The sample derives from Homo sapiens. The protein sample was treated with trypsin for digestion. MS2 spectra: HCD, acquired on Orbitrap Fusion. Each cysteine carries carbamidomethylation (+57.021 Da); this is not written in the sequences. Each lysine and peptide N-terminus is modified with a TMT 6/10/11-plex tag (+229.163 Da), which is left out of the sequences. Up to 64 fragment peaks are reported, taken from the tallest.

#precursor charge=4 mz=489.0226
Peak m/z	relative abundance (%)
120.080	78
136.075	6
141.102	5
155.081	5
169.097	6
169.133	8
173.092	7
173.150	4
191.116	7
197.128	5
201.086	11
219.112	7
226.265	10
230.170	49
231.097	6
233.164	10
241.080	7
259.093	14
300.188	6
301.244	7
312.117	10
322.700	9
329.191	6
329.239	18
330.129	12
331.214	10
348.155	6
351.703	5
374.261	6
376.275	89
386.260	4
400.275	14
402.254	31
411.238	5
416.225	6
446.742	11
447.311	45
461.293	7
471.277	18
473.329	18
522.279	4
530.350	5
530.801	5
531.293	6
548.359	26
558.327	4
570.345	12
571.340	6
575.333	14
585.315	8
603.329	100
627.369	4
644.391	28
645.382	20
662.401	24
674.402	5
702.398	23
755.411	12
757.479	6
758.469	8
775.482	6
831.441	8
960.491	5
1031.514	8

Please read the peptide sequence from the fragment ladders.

With a charge of 4+, the precursor at m/z 489.0226 amounts to 1952.061 Da as a neutral molecule.

y series, read from the C-terminus, starting from water plus a proton (19.018):
y1 376.275: +357.257 = K(+229.16)
y2 447.311: +71.036 = A
y3 548.359: +101.048 = T
y4 662.401: +114.042 = N
y5 775.482: +113.081 = L/I
Step from the final y ion to the whole peptide (MH+): 1177.59 = residues not identified by this step

b ladder, read from the N-terminal end, beginning with a proton (1.007):
b1 331.214: +330.207 = T with the terminal +229.16
b2 402.254: +71.040 = A
b4 603.329: +201.075 = a gap that may be N + S (this step gives no order)
b5 702.398: +99.069 = V
b6 831.441: +129.043 = E
b8 1031.514: +200.073 = a gap that may be A + E (this step gives no order)

The complement of y 775.482 lies 147.08 from b 1031.514: F

Result: TA[gap 201.075]VE[gap 200.073]FLNTAK, incomplete where a mass is shown. Mass does not tell L from I, so L stands for either.

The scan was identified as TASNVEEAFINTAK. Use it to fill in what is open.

201.075: SN, 201.075 by calculation
200.073: EA, 200.080 by calculation
The whole peptide comes to 1952.062 Da, against 1952.061 measured.

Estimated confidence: 99%
Annotation:
  376.275 y(1)+
  447.311 y(2)+
  548.359 y(3)+
  662.401 y(4)+
  775.482 y(5)+
  331.214 b(1)+
  402.254 b(2)+
  603.329 b(4)+
  702.398 b(5)+
  831.441 b(6)+
  1031.514 b(8)+
  530.350 y(3)-H2O+
  644.391 y(4)-H2O+
  645.382 y(4)-NH3+
  322.700 y(4)-H2O++
  757.479 y(5)-H2O+
  471.277 b(3)-H2O+
  585.315 b(4)-H2O+
  374.261 a(2)+
  461.293 a(3)+
  575.333 a(4)+
  674.402 a(5)+
  155.081 internal TA-H2O
  173.092 internal TA
  191.116 internal AF-CO
  201.086 internal EA
  219.112 internal AF
  231.097 internal EE-CO
  241.080 internal EE-H2O
  259.093 internal EE
  312.117 internal EEA-H2O
  330.129 internal EEA
  348.155 internal EAF
  120.080 imm(F)
  230.170 intact tag